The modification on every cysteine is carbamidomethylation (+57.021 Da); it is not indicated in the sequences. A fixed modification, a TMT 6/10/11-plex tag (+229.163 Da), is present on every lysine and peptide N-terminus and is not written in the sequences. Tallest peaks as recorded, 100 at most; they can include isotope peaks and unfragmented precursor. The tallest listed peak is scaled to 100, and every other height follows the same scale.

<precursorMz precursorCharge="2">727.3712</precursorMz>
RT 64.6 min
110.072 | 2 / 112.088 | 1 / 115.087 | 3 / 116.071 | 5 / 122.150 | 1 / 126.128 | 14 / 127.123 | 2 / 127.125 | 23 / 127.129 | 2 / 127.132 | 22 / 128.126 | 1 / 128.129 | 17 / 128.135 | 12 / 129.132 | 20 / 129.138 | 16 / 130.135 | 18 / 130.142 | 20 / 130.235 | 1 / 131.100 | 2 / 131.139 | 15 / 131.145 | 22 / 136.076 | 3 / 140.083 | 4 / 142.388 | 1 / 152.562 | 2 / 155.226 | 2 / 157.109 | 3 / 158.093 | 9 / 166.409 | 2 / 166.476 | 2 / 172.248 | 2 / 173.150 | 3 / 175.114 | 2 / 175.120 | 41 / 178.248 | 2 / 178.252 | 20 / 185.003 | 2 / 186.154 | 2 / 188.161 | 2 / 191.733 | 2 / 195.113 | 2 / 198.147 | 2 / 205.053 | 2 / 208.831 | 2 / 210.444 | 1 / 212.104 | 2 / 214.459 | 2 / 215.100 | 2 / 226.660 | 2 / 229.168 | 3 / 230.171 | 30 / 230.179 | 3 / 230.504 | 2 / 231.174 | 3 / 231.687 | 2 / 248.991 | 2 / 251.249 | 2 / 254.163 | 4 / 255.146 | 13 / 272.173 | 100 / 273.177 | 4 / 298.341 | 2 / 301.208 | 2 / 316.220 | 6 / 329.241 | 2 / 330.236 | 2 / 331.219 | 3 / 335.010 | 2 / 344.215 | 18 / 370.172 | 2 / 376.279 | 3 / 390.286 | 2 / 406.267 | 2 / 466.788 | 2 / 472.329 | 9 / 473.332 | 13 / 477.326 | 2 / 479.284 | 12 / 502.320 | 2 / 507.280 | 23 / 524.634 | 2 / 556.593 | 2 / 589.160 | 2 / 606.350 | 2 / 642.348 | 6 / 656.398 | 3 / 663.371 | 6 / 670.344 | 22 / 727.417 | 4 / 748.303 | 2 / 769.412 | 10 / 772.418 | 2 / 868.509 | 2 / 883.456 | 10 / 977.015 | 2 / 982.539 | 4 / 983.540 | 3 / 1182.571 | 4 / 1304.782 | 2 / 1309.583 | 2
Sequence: NYYVNPSDPR (prob. 0.99)
Modifications: only the fixed ones
Chemical formula: C62[13C]4H97N16[15N]O20
Theoretical neutral mass: 1452.7200 Da
Explained intensity: 75%
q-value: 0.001
Organism: Desulfitobacterium hafniense
Measured neutral mass: 1452.728 Da
Peptide ends: one end was not made by the enzyme
Interpreted peaks: 112.09 immonium R-NH3, 126.13 tag reporter, 127.12 tag reporter, 127.13 tag reporter, 127.13 tag reporter, 127.13 tag reporter, 128.13 tag reporter, 128.13 tag reporter, 128.14 tag reporter, 129.13 tag reporter, 129.14 tag reporter, 130.14 tag reporter, 130.14 tag reporter, 131.14 tag reporter, 131.15 tag reporter, 136.08 immonium Y, 157.11 y1-H2O, 158.09 y1-NH3, 175.12 y1, 212.10 int(NP), 230.17 tag ion, 231.17 tag ion isotope, 254.16 y2-H2O, 255.15 y2-NH3, 272.17 y2, 273.18 y2 isotope, 316.22 a1, 344.22 b1, 370.17 y3-NH3, 479.28 a2, 507.28 b2, 642.35 a3, 670.34 b3, 769.41 b4, 883.46 b5, 1182.57 b8

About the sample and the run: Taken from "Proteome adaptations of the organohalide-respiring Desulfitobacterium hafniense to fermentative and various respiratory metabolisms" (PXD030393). Species sampled: Desulfitobacterium hafniense DCB-2. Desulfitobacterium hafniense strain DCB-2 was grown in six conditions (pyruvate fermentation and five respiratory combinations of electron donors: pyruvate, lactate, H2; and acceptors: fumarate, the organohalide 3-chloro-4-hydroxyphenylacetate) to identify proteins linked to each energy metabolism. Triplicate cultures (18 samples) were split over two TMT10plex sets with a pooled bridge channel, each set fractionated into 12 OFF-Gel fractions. Sample details: strain: DCB-2; material: cells; extract: OFF-Gel peptide fraction; fraction: 07. Proteolysis: trypsin. Fragmentation was carried out by HCD, with Orbitrap Fusion Lumos as the instrument.